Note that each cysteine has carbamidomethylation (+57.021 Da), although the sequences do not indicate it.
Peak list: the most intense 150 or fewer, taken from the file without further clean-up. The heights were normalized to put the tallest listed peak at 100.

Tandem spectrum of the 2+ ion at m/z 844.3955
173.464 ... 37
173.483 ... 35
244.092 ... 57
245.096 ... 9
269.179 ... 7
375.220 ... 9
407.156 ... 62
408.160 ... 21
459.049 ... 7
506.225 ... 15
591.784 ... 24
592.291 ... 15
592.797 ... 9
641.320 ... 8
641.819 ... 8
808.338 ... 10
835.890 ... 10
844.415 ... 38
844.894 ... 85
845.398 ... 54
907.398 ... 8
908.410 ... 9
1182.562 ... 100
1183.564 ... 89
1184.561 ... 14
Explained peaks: y3 +VEK = 375.220, y10 = 1182.562, y10(2+) = 591.784, y11(2+) +V = 641.320, b2 +DQ = 244.092, b3 +Y = 407.156, b4 +V = 506.225, precursor-NH3(2+) = 835.890, b2 isotope = 245.096, b3 isotope = 408.160, y10(2+) isotope = 592.291, y10(2+) 2nd isotope = 592.797, y11(2+) isotope = 641.819, y10 isotope = 1183.564, y10 2nd isotope = 1184.561
ID: DQYVPEHSELDVEK
Confidence: fairly high
Other possibilities: n/a
Modified residues: none | Elemental formula: C73H110N18O28 | Calculated monoisotopic mass: 1686.7737 Da | Matched intensity: 61% | Backbone bonds with an ion: 4 of 13 | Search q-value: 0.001

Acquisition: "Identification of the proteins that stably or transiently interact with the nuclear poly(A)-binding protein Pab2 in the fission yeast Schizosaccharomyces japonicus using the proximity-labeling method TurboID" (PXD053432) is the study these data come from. The material is from Schizosaccharomyces japonicus. Recorded for this sample: material: vegetative cells; genotype: Pab2-TurboID fusion; treatment: bait: Pab2-TurboID proximity labeling; extract: streptavidin enrichment of biotinylated proteins. Enzymatic digestion was performed using trypsin. Instrument: Orbitrap Fusion, HCD.